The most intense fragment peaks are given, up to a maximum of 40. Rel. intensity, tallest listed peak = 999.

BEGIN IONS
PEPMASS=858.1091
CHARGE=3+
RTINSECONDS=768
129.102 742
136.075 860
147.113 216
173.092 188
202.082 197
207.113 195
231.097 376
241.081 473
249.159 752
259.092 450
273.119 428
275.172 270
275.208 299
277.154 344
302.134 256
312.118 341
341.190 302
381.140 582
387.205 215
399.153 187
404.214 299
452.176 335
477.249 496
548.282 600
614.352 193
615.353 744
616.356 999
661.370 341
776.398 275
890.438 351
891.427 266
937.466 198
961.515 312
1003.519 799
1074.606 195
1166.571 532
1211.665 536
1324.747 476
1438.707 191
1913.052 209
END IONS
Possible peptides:
1) EEASAATAEFLQLHLESVEELKK, 90%
Molecular formula: C113H182N28O40; Monoisotopic mass: 2571.3068 Da; Explained intensity: 32%; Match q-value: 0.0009; Measured neutral mass: 2571.305 Da; Order not fixed by the main ion series: A3-T7, A8-Q12, E16-L21
Fragment assignments:
| m/z | ion |
|---|---|
| 129.102 | y1-H2O+ |
| 147.113 | y1+ |
| 231.097 | a2+ |
| 241.081 | b2-H2O+ |
| 259.092 | b2+ |
| 275.208 | y2+ |
| 302.134 | a3+ |
| 312.118 | b3-H2O+ |
| 399.153 | b4-H2O+ |
| 961.515 | y8+ |
| 1074.606 | y9+ |
| 1211.665 | y10+ |
| 1324.747 | y11+ |
| 1913.052 | y16+ |

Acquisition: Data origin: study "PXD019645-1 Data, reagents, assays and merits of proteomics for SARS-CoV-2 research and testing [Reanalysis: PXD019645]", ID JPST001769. The data also served to build spectral libraries for DIA and PRM assays of SARS-CoV-2 proteins. Digestion protease: trypsin. MS instrument: Orbitrap Fusion Lumos.